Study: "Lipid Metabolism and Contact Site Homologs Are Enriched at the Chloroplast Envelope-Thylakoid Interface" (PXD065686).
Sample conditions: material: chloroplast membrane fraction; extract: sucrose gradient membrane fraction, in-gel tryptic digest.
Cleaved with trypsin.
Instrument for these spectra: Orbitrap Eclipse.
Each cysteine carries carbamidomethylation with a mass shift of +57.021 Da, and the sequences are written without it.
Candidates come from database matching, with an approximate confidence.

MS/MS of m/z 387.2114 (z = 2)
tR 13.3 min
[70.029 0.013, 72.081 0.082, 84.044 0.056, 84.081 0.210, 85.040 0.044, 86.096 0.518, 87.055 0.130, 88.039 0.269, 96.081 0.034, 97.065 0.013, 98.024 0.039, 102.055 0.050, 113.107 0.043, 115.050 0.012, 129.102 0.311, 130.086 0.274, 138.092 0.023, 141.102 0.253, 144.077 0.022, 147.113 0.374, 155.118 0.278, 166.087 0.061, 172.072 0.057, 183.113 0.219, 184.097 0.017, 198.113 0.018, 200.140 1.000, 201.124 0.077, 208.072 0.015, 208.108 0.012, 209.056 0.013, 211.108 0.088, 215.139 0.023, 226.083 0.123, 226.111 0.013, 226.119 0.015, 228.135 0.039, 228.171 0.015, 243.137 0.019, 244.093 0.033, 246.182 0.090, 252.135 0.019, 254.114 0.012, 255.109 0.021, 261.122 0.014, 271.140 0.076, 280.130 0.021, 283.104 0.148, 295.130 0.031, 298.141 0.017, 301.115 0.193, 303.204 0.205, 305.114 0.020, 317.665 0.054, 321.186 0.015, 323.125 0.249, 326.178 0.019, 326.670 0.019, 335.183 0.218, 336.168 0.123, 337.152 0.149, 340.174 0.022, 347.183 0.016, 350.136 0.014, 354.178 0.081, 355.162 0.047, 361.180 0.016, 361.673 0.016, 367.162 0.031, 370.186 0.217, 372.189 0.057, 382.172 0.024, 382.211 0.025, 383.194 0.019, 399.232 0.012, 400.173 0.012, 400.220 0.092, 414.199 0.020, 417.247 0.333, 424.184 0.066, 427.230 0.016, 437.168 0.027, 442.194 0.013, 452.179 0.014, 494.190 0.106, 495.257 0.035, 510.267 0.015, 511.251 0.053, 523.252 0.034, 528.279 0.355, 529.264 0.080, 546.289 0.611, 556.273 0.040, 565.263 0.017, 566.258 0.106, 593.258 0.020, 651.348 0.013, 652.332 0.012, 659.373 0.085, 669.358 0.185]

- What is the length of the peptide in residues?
  The peptide is 7 residues long.

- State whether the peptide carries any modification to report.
  No, none to report.

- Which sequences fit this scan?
  NIENGVK, probability 99%

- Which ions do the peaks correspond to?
  imm V at 72.081, imm E-H2O at 84.044, imm K-NH3 at 84.081, imm L/I at 86.096, a1 at 87.055, imm E at 102.055, y1-H2O at 129.102, y1-NH3 at 130.086, internal NG-CO at 144.077, y1 at 147.113, internal NG at 172.072, a2 at 200.140, b2-NH3 at 211.108, internal EN-H2O at 226.083, b2 at 228.135, y2-H2O at 228.171, internal EN at 244.093, y2 at 246.182, internal NGV at 271.140, internal ENG-H2O at 283.104, internal ENG at 301.115, y3 at 303.204, y6-H2O²⁺ at 321.186, y4-NH3 at 400.220, internal IENG at 414.199, y4 at 417.247, y5-H2O at 528.279, y5-NH3 at 529.264, y5 at 546.289, y6 at 659.373

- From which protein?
  SAM domain-containing protein (KIW84_052208, A0A9D4WM32, Pisum sativum), residues 35 to 41 (shared; other genes: 5).

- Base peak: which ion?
  At m/z 200.140 the ion is a2, which denotes the first 2 residues (NI), charge 1+, minus CO.

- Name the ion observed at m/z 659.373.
  mz=659.373; ion=y6; description=the last 6 residues (IENGVK), charge 1+